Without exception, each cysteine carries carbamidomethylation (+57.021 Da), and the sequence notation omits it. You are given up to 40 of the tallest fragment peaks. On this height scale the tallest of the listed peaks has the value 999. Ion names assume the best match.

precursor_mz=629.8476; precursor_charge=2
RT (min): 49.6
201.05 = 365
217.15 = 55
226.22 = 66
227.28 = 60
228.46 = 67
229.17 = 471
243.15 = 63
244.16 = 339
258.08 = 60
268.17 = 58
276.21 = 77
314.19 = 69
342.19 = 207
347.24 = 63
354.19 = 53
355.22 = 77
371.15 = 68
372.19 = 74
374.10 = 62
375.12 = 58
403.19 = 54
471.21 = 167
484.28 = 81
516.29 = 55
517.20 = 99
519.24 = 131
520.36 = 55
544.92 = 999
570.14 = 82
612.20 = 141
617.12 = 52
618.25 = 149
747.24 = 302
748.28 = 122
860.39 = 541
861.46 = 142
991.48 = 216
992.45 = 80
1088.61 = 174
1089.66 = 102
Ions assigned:
244.16 y(2) +PK
372.19 y(3) +Q
519.24 y(4) +F
618.25 y(5) +V
747.24 y(6) +E
374.10 y(6)^2
860.39 y(7) +I
991.48 y(8) +M
1088.61 y(9) +P
544.92 y(9)^2
268.17 b(3) +AVP
226.22 y(2)-H2O
354.19 y(3)-H2O
355.22 y(3)-NH3
371.15 a(4)
484.28 a(5)
520.36 y(4) 13C
748.28 y(6) 13C
861.46 y(7) 13C
992.45 y(8) 13C
1089.66 y(9) 13C
ID: AVPMIEVFQPK, firm
Mods: none
Elemental formula: C59H95N13O15S
Monoisotopic mass: 1257.6791 Da
Precursor error: +1.2 ppm
Bonds covered: 8 of 10
Species: Bacillus subtilis

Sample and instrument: The origin of the sample is Bacillus subtilis subsp. subtilis NCIB 3610 = ATCC 6051 = DSM 10. Sample details: strain: NCIB 3610; material: pellicle biofilm cells; time: 32 h. The digesting enzyme was trypsin. Ions fragmented via HCD. Low-resolution MS/MS; allow 0.5 m/z on fragment masses.